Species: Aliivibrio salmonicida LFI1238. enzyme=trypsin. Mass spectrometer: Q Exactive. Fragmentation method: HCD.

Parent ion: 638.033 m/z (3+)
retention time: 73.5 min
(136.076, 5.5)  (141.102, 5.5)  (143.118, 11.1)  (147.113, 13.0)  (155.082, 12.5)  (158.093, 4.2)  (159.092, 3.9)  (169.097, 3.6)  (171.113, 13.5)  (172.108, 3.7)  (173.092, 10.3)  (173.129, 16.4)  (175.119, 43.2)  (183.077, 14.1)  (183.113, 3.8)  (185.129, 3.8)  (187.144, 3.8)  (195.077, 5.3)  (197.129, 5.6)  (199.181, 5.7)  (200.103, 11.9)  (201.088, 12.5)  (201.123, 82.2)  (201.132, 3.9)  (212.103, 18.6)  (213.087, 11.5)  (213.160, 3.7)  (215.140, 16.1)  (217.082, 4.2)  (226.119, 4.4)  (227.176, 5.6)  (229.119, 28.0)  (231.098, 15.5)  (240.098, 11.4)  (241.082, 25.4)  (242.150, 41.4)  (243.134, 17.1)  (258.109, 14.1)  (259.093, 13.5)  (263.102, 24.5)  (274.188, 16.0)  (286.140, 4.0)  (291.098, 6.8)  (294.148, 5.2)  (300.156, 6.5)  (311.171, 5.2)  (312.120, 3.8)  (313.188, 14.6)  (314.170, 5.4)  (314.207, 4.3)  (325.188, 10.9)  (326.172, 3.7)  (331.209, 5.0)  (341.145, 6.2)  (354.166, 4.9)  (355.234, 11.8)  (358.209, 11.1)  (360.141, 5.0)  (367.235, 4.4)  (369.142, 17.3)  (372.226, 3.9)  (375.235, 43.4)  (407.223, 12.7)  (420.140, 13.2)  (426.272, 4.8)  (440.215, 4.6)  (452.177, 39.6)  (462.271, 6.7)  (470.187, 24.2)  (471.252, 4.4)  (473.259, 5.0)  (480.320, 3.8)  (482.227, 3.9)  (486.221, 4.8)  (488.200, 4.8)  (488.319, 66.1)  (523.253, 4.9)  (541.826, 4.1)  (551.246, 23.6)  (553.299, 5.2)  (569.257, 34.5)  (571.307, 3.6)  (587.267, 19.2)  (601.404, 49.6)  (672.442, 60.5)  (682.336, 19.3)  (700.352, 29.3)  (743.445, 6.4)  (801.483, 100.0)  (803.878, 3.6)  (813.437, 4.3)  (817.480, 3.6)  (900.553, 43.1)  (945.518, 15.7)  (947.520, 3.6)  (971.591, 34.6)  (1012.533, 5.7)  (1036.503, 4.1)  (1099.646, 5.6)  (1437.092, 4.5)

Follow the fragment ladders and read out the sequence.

The precursor sits at m/z 638.033 with charge 3+, so the neutral mass is 1911.077 Da.

y ladder, read from the C-terminal end, beginning with water plus a proton (19.018):
y1 175.119: +156.101 = R
y2 274.188: +99.069 = V
y3 375.235: +101.047 = T
y4 488.319: +113.084 = L/I
y5 601.404: +113.085 = L/I
y6 672.442: +71.038 = A
y7 801.483: +129.041 = E
y8 900.553: +99.070 = V
y9 971.591: +71.038 = A
y10 1099.646: +128.055 = Q
Taking the last y ion from MH+ leaves 812.44 = unidentified residues

b ions read from the N-terminal end; the starting point is a proton (1.007):
b2 259.093: +258.086 = maybe E + E
b4 488.200: +229.107 = a mass that would fit Q + T
b5 587.267: +99.067 = V
b6 700.352: +113.085 = L/I
b7 813.437: +113.085 = L/I
b9 1012.533: +199.096 = a mass that would fit A + Q

The steps fix <258.086><229.107>VLLQAVEALLTVR, where a mass stands for residues that they leave open. L is written for L/I.

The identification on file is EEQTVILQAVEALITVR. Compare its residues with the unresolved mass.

EE accounts for the 258.086 gap (calc. 258.085).
QT accounts for the 229.107 gap (calc. 229.106).
Calculated mass 1911.068 Da; observed 1911.077 Da.

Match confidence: confident
Marked peaks: {"int AV-CO": 143.118, "y1-NH3": 158.093, "int AV": 171.113, "int QA-CO": 172.108, "int EA-CO": 173.092, "int TV-CO": 173.129, "y1": 175.119, "int EA-H2O": 183.077, "int TV-H2O": 183.113, "int AL": 185.129, "int IT-CO": 187.144, "int IT-H2O": 197.129, "int IL-CO": 199.181, "int QA": 200.103, "int EA": 201.088, "int TV": 201.123, "int VI": 213.160, "int IT": 215.140, "int IL": 227.176, "int VE": 229.119, "a2": 231.098, "int EQ-H2O": 240.098, "b2-H2O": 241.082, "int LQ": 242.150, "int EQ": 258.109, "b2": 259.093, "y2": 274.188, "int AVE": 300.156, "int LQA": 313.188, "int EAL": 314.170, "int TVI": 314.207, "int ILQ": 355.234, "y3-NH3": 358.209, "b3-H2O": 369.142, "y3": 375.235, "int ILQA": 426.272, "b4-H2O": 470.187, "b4": 488.200, "y4": 488.319, "b5-H2O": 569.257, "b5": 587.267, "y5": 601.404, "y6": 672.442, "b6-H2O": 682.336, "b6": 700.352, "y7": 801.483, "b7": 813.437, "y8": 900.553, "y9": 971.591, "b9": 1012.533, "y10": 1099.646}